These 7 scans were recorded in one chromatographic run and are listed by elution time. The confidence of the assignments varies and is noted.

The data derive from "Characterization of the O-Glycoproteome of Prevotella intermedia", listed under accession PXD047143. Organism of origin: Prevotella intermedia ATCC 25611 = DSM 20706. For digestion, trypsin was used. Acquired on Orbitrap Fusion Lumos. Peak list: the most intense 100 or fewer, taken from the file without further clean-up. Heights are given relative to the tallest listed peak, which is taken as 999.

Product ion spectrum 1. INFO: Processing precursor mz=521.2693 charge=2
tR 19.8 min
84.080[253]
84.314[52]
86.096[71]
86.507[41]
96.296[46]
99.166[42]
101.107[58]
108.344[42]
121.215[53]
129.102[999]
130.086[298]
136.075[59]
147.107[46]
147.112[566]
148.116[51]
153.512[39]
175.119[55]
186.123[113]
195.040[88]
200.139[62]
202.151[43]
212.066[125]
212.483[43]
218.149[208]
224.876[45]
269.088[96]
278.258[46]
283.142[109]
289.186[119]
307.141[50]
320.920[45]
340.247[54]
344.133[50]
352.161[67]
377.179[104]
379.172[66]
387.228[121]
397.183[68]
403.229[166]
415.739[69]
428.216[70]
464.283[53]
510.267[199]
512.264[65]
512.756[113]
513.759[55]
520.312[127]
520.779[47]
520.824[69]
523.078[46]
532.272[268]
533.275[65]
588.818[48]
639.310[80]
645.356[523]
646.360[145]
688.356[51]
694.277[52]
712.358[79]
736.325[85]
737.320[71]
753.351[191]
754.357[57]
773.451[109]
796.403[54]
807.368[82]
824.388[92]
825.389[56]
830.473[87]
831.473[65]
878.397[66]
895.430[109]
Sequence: ND[-18.0106]GKIENAAK
Assignment confidence: 0.90
Formula: C43H72N14O16
Observed mass: 1040.524 Da
Peak labels: 84.080 is imm K-NH3 | 86.096 is imm L/I | 101.107 is imm K | 129.102 is y1-H2O | 130.086 is y1-NH3 | 147.112 is y1 | 148.116 is y1 isotope | 186.123 is int. GK | 195.040 is b2-NH3 | 200.139 is y2-H2O | 212.066 is b2 | 218.149 is y2 | 269.088 is b3 | 283.142 is int. D[-18.0106]GK | 289.186 is y3 | 377.179 is b7^2+ | 379.172 is b4-H2O | 387.228 is y7^2+ | 397.183 is b4 | 403.229 is y4 | 415.739 is y8^2+ | 428.216 is int. IENA | 510.267 is b5 | 512.264 is parent-H2O^2+ | 512.756 is parent-NH3^2+ | 532.272 is y5 | 533.275 is y5 isotope | 639.310 is b6 | 645.356 is y6 | 646.360 is y6 isotope | 736.325 is b7-NH3 | 753.351 is b7 | 754.357 is b7 isotope | 773.451 is y7 | 807.368 is b8-NH3 | 824.388 is b8 | 825.389 is b8 isotope | 830.473 is y8 | 831.473 is y8 isotope | 878.397 is b9-NH3 | 895.430 is b9

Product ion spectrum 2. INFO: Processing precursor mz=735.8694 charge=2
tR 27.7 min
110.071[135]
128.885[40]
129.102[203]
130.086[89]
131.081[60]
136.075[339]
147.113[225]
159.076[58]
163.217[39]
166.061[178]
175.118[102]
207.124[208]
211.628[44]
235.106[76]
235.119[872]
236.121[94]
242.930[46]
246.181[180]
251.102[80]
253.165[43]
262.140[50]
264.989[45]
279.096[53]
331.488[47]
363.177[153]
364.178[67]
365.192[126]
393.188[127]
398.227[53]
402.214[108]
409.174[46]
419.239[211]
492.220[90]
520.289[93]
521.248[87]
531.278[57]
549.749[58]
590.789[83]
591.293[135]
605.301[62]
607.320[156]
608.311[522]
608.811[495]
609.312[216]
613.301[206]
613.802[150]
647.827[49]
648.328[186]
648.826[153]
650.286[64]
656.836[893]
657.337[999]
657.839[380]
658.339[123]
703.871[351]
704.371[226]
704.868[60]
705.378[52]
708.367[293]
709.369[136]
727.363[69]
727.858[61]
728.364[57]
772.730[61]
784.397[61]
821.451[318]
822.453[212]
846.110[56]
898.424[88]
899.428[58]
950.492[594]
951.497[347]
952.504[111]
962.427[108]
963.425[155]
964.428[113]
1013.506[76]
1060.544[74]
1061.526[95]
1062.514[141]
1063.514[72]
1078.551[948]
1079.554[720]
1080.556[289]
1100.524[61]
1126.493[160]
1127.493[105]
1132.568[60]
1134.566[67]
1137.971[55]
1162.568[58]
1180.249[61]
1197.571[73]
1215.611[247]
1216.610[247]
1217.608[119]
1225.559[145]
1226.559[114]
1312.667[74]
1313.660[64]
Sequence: SAPHQELTSTPFR
Assignment confidence: 0.99
Formula: C64H99N19O21
Observed mass: 1469.724 Da
Peptide ends: one end was not made by the enzyme
Peak labels: 110.071 is imm H | 131.081 is a2 | 159.076 is b2 | 175.118 is y1 | 207.124 is int. PH-CO | 235.119 is int. PH | 236.121 is int. PH isotope | 363.177 is int. PHQ | 364.178 is int. PHQ isotope | 365.192 is a4 | 393.188 is b4 | 402.214 is y3-NH3 | 419.239 is y3 | 492.220 is int. PHQE | 520.289 is y4 | 521.248 is b5 | 605.301 is int. PHQEL | 607.320 is y5 | 608.311 is y10^2+ | 608.811 is y10^2+ isotope | 609.312 is y10^2+ 2nd isotope | 647.827 is y11-H2O^2+ | 648.328 is y11-NH3^2+ | 648.826 is y11-NH3^2+ isotope | 650.286 is b6 | 656.836 is y11^2+ | 657.337 is y11^2+ isotope | 657.839 is y11^2+ 2nd isotope | 658.339 is y11^2+ 3rd isotope | 708.367 is y6 | 709.369 is y6 isotope | 727.363 is parent-NH3^2+ | 727.858 is parent-NH3^2+ isotope | 728.364 is parent-NH3^2+ 2nd isotope | 821.451 is y7 | 822.453 is y7 isotope | 950.492 is y8 | 951.497 is y8 isotope | 952.504 is y8 2nd isotope | 1060.544 is y9-H2O | 1061.526 is y9-NH3 | 1078.551 is y9 | 1079.554 is y9 isotope | 1080.556 is y9 2nd isotope | 1215.611 is y10 | 1216.610 is y10 isotope | 1217.608 is y10 2nd isotope | 1312.667 is y11 | 1313.660 is y11 isotope

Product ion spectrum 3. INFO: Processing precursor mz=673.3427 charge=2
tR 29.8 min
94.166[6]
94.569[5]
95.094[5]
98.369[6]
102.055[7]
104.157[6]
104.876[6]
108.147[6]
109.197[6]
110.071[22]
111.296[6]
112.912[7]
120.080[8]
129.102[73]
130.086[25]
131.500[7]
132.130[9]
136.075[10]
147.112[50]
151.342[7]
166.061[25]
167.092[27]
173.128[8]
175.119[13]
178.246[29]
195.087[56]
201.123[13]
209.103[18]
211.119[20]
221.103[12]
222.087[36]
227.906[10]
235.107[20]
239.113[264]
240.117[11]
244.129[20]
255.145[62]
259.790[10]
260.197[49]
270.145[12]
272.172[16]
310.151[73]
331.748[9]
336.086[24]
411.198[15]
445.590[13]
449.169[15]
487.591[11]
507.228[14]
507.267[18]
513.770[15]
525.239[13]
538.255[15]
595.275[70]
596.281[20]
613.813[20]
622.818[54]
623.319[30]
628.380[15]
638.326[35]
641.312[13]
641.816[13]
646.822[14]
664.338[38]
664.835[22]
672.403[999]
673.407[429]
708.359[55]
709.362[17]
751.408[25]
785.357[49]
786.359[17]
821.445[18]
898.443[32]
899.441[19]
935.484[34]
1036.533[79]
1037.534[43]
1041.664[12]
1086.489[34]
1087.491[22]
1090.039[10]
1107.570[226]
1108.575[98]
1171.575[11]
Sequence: THATNILGM[+31.9898]DIK
Assignment confidence: 0.90
Formula: C56H96N16O20S
Protein's organism: Prevotella intermedia
Observed mass: 1344.671 Da
Peak labels: 110.071 is imm H | 129.102 is y1-H2O | 130.086 is y1-NH3 | 147.112 is y1 | 209.103 is int. HA | 211.119 is a2 | 221.103 is b2-H2O | 239.113 is b2 | 240.117 is b2 isotope | 260.197 is y2 | 310.151 is b3 | 336.086 is int. GM[+31.9898]D | 411.198 is b4 | 449.169 is int. LGM[+31.9898]D | 507.228 is b5-H2O | 525.239 is b5 | 538.255 is y4 | 595.275 is y5 | 596.281 is y5 isotope | 613.813 is y11-H2O^2+ | 622.818 is y11^2+ | 623.319 is y11^2+ isotope | 638.326 is b6 | 664.338 is parent-H2O^2+ | 664.835 is parent-H2O^2+ isotope | 708.359 is y6 | 709.362 is y6 isotope | 751.408 is b7 | 821.445 is y7 | 935.484 is y8 | 1036.533 is y9 | 1037.534 is y9 isotope | 1086.489 is b10 | 1087.491 is b10 isotope | 1107.570 is y10 | 1108.575 is y10 isotope

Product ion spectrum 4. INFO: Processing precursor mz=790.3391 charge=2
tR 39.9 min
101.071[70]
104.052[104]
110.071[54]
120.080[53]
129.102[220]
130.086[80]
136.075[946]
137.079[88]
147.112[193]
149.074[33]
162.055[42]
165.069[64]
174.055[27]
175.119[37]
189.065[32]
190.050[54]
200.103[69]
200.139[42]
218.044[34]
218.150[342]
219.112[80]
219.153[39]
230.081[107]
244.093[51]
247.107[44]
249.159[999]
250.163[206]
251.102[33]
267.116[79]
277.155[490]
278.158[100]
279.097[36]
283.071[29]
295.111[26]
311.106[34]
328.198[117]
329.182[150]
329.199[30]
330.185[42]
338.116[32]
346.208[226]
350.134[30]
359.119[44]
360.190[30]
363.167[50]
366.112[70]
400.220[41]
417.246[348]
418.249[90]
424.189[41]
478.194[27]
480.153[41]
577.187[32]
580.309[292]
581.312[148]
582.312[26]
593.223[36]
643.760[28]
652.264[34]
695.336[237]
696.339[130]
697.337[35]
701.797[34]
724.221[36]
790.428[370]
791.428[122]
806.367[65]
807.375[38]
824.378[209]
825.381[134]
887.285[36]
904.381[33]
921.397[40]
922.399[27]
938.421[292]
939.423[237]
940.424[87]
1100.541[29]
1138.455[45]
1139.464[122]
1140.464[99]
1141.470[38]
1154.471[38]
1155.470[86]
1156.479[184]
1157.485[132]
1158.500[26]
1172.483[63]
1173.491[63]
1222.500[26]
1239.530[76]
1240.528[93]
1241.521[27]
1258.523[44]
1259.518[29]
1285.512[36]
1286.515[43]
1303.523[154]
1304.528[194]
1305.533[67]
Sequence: LYM[+15.9949]W[+31.9898]NEDYAQAK
Assignment confidence: 0.90
Formula: C70H98N16O24S
Observed mass: 1578.664 Da
Peak labels: 101.071 is imm Q | 104.052 is imm M | 129.102 is y1-H2O | 130.086 is y1-NH3 | 136.075 is imm Y | 137.079 is imm Y isotope | 147.112 is y1 | 200.103 is int. AQ | 200.139 is y2-H2O | 218.150 is y2 | 219.153 is y2 isotope | 244.093 is int. NE | 249.159 is a2 | 250.163 is a2 isotope | 251.102 is int. DY-CO | 277.155 is b2 | 278.158 is b2 isotope | 279.097 is int. DY | 311.106 is int. YM[+15.9949] | 328.198 is y3-H2O | 329.182 is y3-NH3 | 329.199 is y3-H2O isotope | 330.185 is y3-NH3 isotope | 338.116 is int. M[+15.9949]W[+31.9898]-CO | 346.208 is y3 | 350.134 is int. DYA | 359.119 is int. NED | 360.190 is b3-CH4SO | 363.167 is int. YAQ | 366.112 is int. M[+15.9949]W[+31.9898] | 400.220 is y4-NH3 | 417.246 is y4 | 418.249 is y4 isotope | 424.189 is b3 | 478.194 is int. DYAQ | 480.153 is int. M[+15.9949]W[+31.9898]N | 577.187 is int. W[+31.9898]NED | 580.309 is y5 | 581.312 is y5 isotope | 582.312 is y5 2nd isotope | 652.264 is y10^2+ | 695.336 is y6 | 696.339 is y6 isotope | 697.337 is y6 2nd isotope | 806.367 is y7-H2O | 807.375 is y7-H2O isotope | 824.378 is y7 | 825.381 is y7 isotope | 921.397 is y8-NH3 | 922.399 is y8-NH3 isotope | 938.421 is y8 | 939.423 is y8 isotope | 940.424 is y8 2nd isotope | 1139.464 is y9-NH3 | 1140.464 is y9-NH3 isotope | 1141.470 is y9-NH3 2nd isotope | 1156.479 is y9 | 1157.485 is y9 isotope | 1239.530 is y10-CH4SO | 1240.528 is y10-CH4SO isotope | 1285.512 is y10-H2O | 1286.515 is y10-H2O isotope | 1303.523 is y10 | 1304.528 is y10 isotope | 1305.533 is y10 2nd isotope

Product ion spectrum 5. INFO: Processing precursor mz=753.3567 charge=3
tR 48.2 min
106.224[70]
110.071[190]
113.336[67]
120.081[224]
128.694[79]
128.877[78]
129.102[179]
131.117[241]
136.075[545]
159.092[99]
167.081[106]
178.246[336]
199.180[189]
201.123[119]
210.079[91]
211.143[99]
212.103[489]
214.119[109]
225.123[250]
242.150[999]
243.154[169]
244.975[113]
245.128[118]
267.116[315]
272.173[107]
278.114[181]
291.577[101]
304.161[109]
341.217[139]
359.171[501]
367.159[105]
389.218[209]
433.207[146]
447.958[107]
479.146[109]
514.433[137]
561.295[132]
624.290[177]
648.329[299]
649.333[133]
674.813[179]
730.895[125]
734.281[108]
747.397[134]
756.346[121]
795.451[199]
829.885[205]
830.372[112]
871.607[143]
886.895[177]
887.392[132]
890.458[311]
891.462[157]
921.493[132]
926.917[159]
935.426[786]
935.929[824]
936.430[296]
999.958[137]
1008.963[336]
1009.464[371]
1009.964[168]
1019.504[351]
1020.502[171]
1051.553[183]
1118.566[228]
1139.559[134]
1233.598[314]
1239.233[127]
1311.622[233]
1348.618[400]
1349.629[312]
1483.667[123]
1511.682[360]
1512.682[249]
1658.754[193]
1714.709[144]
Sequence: IQFPNFYDDVEE[+14.0157]VSKEER
Assignment confidence: 0.90
Formula: C101H148N24O35
Observed mass: 2257.048 Da
Peak labels: 120.081 is imm F | 136.075 is imm Y | 212.103 is int. PN | 225.123 is b2-NH3 | 242.150 is b2 | 243.154 is b2 isotope | 245.128 is int. FP | 304.161 is y2 | 359.171 is int. FPN | 389.218 is b3 | 433.207 is y3 | 561.295 is y4 | 648.329 is y5 | 649.333 is y5 isotope | 674.813 is y11^2+ | 747.397 is y6 | 756.346 is y12^2+ | 829.885 is y13^2+ | 886.895 is y14^2+ | 887.392 is y14^2+ isotope | 890.458 is y7 | 891.462 is y7 isotope | 926.917 is y15-NH3^2+ | 935.426 is y15^2+ | 935.929 is y15^2+ isotope | 936.430 is y15^2+ 2nd isotope | 999.958 is y16-H2O^2+ | 1008.963 is y16^2+ | 1009.464 is y16^2+ isotope | 1009.964 is y16^2+ 2nd isotope | 1019.504 is y8 | 1020.502 is y8 isotope | 1118.566 is y9 | 1233.598 is y10 | 1348.618 is y11 | 1349.629 is y11 isotope | 1483.667 is a12 | 1511.682 is b12 | 1512.682 is b12 isotope | 1658.754 is y13

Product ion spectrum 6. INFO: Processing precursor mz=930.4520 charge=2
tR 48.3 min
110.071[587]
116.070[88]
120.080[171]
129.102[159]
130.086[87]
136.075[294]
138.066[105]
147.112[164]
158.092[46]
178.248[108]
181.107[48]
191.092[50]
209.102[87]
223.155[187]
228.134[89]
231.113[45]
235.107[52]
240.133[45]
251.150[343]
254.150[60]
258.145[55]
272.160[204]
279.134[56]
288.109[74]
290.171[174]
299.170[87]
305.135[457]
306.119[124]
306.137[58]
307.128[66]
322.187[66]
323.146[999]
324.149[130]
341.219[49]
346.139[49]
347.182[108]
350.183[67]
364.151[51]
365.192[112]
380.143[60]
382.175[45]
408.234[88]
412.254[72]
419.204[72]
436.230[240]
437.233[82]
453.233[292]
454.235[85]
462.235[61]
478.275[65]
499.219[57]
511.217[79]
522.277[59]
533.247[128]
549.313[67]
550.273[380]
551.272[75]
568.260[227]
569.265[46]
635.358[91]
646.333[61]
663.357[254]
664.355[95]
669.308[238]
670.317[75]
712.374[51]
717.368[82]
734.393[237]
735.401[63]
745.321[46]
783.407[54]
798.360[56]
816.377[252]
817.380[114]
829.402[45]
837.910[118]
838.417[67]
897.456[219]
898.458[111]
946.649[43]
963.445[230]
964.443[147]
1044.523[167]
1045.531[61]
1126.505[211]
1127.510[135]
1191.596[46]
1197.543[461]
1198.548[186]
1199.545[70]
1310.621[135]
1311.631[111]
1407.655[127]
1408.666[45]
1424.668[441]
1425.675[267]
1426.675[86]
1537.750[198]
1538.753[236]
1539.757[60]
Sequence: NAHLNIAYFFTDYE[+14.0157]K
Assignment confidence: 0.90
Formula: C88H122N20O25
Observed mass: 1858.889 Da
Peak labels: 110.071 is imm H | 120.080 is imm F | 129.102 is y1-H2O | 130.086 is y1-NH3 | 136.075 is imm Y | 147.112 is y1 | 158.092 is a2 | 181.107 is int. AH-CO | 209.102 is int. AH | 223.155 is int. HL-CO | 228.134 is int. LN | 235.107 is int. AY | 251.150 is int. HL | 272.160 is y2-H2O | 279.134 is int. YE[+14.0157]-CO | 290.171 is y2 | 299.170 is int. NIA | 305.135 is b3-H2O | 306.119 is b3-NH3 | 306.137 is b3-H2O isotope | 307.128 is int. YE[+14.0157] | 322.187 is int. AHL | 323.146 is b3 | 324.149 is b3 isotope | 341.219 is int. LNI | 346.139 is int. FTD-H2O | 364.151 is int. FTD | 365.192 is int. HLN | 380.143 is int. TDY | 382.175 is int. AYF | 408.234 is a4 | 412.254 is int. LNIA | 419.204 is b4-NH3 | 436.230 is b4 | 437.233 is b4 isotope | 453.233 is y3 | 454.235 is y3 isotope | 462.235 is int. NIAY | 478.275 is int. HLNI | 511.217 is int. FFTD | 522.277 is a5 | 533.247 is b5-NH3 | 550.273 is b5 | 551.272 is b5 isotope | 568.260 is y4 | 569.265 is y4 isotope | 635.358 is a6 | 646.333 is b6-NH3 | 663.357 is b6 | 664.355 is b6 isotope | 669.308 is y5 | 670.317 is y5 isotope | 717.368 is b7-NH3 | 734.393 is b7 | 735.401 is b7 isotope | 798.360 is y6-H2O | 816.377 is y6 | 817.380 is y6 isotope | 829.402 is y13-NH3^2+ | 837.910 is y13^2+ | 838.417 is y13^2+ isotope | 897.456 is b8 | 898.458 is b8 isotope | 963.445 is y7 | 964.443 is y7 isotope | 1044.523 is b9 | 1045.531 is b9 isotope | 1126.505 is y8 | 1127.510 is y8 isotope | 1191.596 is b10 | 1197.543 is y9 | 1198.548 is y9 isotope | 1199.545 is y9 2nd isotope | 1310.621 is y10 | 1311.631 is y10 isotope | 1407.655 is b12 | 1408.666 is b12 isotope | 1424.668 is y11 | 1425.675 is y11 isotope | 1426.675 is y11 2nd isotope | 1537.750 is y12 | 1538.753 is y12 isotope | 1539.757 is y12 2nd isotope

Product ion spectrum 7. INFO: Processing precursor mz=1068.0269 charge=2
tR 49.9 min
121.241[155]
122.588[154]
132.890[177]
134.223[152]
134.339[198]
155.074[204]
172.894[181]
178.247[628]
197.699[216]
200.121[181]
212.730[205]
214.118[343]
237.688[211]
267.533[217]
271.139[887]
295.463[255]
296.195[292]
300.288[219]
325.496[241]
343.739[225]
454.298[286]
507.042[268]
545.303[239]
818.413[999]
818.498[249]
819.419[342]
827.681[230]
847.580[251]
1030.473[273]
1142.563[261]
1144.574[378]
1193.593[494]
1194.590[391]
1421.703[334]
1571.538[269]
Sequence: VNGLNDTDIDFIAW[+15.9949]NNVAK
Assignment confidence: 0.40
Observed mass: 2134.039 Da
Peak labels: 214.118 is b2 | 271.139 is b3 | 545.303 is y5 | 818.413 is y7 | 819.419 is y7 isotope | 1193.593 is y10 | 1194.590 is y10 isotope | 1421.703 is y12